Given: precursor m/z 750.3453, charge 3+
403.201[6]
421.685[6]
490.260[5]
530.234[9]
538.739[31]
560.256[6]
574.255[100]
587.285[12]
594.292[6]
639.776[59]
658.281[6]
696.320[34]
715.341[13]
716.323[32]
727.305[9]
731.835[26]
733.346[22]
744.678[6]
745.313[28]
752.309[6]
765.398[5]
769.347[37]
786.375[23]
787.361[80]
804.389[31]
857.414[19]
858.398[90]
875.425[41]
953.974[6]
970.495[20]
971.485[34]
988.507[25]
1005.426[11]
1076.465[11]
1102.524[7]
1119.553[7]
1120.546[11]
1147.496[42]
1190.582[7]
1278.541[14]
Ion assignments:
y10 1102.524
y11 2+ 587.285
b6 658.281
b7 745.313
b8 2+ 421.685
b9 1005.426
b10 1076.465
b10 2+ 538.739
b11 1147.496
b11 2+ 574.255
y15-H2O 2+ 787.361
b7-H2O 727.305
prec-NH3 3+ 744.678
int PYAA 403.201
Putative peptide: ADRDEASPYAAM[Oxidation]LAAQ[Ammonia-loss]DVAER, probability 0.35; alternatively anything else, probability 0.65

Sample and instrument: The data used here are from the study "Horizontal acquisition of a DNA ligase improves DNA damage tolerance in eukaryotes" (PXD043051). The sample comes from Adineta vaga. Sample conditions: material: whole animal soluble protein extract. The digest was prepared with trypsin. The data come from timsTOF Pro.